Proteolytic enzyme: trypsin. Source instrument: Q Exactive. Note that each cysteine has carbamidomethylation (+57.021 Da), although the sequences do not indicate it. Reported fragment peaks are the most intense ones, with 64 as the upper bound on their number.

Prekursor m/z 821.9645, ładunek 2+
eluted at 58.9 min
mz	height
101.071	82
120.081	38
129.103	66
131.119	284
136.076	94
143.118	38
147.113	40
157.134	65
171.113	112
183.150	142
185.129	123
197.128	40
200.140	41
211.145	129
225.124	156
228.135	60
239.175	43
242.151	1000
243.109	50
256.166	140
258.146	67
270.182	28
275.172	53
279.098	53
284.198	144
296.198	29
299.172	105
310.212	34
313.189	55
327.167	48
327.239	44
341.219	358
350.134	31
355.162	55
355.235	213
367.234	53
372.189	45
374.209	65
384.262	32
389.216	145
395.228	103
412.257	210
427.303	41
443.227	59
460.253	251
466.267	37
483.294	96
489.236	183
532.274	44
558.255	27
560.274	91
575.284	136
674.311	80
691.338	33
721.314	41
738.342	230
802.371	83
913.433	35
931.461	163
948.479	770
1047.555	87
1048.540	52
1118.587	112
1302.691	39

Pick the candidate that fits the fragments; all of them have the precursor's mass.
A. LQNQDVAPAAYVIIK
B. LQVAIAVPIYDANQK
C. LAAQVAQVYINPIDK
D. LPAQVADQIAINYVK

B - LQVAIAVPIYDANQK.

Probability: 0.99
Identified fragments:
immonium Q 101.071
y1-H2O 129.103
immonium Y 136.076
int(VA-CO) 143.118
y1 147.113
int(AI-CO) 157.134
int(VA) 171.113
int(PI-CO) 183.150
int(AI) 185.129
int(VP) 197.128
int(QV-CO) 200.140
int(PI) 211.145
b2-NH3 225.124
int(QV) 228.135
b2 242.151
int(NQ) 243.109
int(AIA) 256.166
y2-NH3 258.146
y2 275.172
int(YD) 279.098
int(VAI) 284.198
int(QVA) 299.172
int(VPI) 310.212
b3 341.219
int(YDA) 350.134
int(VAIA) 355.235
y3-NH3 372.189
int(PIY) 374.209
a4 384.262
y3 389.216
b4-NH3 395.228
b4 412.257
y4-NH3 443.227
y4 460.253
int(PIYD) 489.236
y5-NH3 558.255
int(PIYDA) 560.274
y5 575.284
y6-NH3 721.314
y6 738.342
y8-NH3 931.461
y8 948.479
y9 1047.555
y10 1118.587